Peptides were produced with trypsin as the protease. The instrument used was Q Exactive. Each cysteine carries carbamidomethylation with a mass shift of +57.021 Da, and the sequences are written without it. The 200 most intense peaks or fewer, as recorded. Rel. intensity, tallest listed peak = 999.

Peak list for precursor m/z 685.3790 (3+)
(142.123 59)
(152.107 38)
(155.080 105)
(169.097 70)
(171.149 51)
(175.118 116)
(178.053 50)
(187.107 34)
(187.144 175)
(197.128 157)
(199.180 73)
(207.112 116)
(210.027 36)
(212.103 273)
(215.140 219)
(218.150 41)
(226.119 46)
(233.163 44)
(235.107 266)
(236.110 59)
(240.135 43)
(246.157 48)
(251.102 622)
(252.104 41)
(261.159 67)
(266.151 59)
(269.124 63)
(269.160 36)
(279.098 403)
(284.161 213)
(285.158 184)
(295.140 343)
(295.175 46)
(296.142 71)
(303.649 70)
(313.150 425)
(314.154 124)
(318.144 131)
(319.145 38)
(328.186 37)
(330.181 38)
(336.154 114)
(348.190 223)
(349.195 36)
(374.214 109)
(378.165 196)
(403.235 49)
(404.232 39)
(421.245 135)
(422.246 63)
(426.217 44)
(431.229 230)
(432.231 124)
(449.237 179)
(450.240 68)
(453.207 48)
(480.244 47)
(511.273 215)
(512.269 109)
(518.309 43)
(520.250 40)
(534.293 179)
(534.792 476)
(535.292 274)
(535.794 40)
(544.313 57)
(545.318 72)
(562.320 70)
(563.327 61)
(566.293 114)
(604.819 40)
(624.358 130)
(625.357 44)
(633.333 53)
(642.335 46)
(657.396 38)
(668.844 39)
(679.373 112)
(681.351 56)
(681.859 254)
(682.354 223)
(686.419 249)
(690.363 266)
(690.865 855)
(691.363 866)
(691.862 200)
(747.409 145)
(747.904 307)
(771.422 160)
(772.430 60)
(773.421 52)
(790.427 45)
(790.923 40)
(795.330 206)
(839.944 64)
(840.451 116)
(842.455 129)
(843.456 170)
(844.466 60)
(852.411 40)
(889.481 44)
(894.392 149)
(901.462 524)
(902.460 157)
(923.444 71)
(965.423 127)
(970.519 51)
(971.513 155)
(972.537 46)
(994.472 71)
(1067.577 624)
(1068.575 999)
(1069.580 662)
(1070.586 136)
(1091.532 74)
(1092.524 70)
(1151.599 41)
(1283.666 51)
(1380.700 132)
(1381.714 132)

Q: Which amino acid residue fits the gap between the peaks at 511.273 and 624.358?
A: The spacing of 113.085 matches leucine or isoleucine (L/I), whose residue mass is 113.084.

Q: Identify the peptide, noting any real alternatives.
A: LTSFILPGGTPGAAFLHQAR - 99%

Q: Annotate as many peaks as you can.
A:
y1	175.118
a2	187.144
b2-H2O	197.128
internal-PGG	212.103
b2	215.140
internal-PGA	226.119
y2	246.157
b3-H2O	284.161
internal-PGGT	313.150
internal-PGGT isotope	314.154
internal-TSF-H2O	318.144
internal-TSF-H2O isotope	319.145
internal-SFI-H2O	330.181
internal-TSF	336.154
internal-SFI	348.190
internal-SFI isotope	349.195
y3	374.214
internal-AAFL	403.235
a4	421.245
a4 isotope	422.246
b4-H2O	431.229
b4-H2O isotope	432.231
b4	449.237
b4 isotope	450.240
y4	511.273
y10 2+	534.293
b5-H2O	544.313
b5	562.320
y12-NH3 2+	604.819
y5	624.358
y5 isotope	625.357
y13-NH3 2+	633.333
b6-H2O	657.396
parent-H2O 3+	679.373
y14-H2O 2+	681.351
y14-NH3 2+	681.859
y14-NH3 2+ isotope	682.354
y14 2+	690.363
y6	771.422
y6 isotope	772.430
y7	842.455
y9	970.519
y10	1067.577
y11-NH3	1151.599

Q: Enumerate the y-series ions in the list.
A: y1, y2, y3, y4, y5, y6, y7, y9, y10 and y14.

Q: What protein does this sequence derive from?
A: Corrinoid adenosyltransferase (RAM_39920, A0A9R0UD14), residues 114 to 133.